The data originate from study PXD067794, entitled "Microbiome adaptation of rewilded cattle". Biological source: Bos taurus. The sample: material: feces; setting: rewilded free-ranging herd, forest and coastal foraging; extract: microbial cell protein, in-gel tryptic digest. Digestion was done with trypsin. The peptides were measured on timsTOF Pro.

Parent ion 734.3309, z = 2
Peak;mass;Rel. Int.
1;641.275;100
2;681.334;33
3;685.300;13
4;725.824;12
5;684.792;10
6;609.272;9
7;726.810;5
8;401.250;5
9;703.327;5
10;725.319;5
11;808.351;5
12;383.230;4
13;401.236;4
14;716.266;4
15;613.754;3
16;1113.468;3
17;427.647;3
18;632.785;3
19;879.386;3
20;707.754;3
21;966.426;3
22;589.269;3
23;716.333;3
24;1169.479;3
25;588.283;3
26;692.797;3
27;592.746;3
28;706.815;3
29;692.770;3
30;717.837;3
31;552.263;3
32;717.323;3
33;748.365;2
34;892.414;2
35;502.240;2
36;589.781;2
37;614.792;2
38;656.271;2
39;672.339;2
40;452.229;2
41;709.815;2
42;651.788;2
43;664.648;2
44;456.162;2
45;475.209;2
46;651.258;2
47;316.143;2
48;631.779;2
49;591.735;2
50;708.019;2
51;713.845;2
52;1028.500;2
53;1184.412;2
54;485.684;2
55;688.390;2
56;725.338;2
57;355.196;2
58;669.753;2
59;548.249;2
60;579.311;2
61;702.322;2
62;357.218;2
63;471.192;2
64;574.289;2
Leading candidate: VSPAM[Oxidation]SAEDM[Oxidation]ELR [99%]
Mods: oxidation on M5 and oxidation on M10; Elemental formula: C58H98N16O24S2; Theoretical neutral mass: 1466.6381 Da; Mass error: +6.2 ppm; Share of listed intensity explained: 46%; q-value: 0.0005; Source protein: Butyrophilin-like protein 1 (LOC786065, G3N1U8); Protein positions: 54-66; Protein's organism: Bos taurus; Residues the ladder does not order: E8-R13
Annotation: 355.196 b4; 475.209 y8-NH3 2+; 502.240 b5; 589.269 b6; 592.746 y10 2+; 641.275 y11 2+; 684.792 y12 2+; 702.322 p-CH4SO 2+; 725.319 p-H2O 2+; 725.824 p-NH3 2+; 808.351 y6; 879.386 y7; 966.426 y8; 1113.468 y9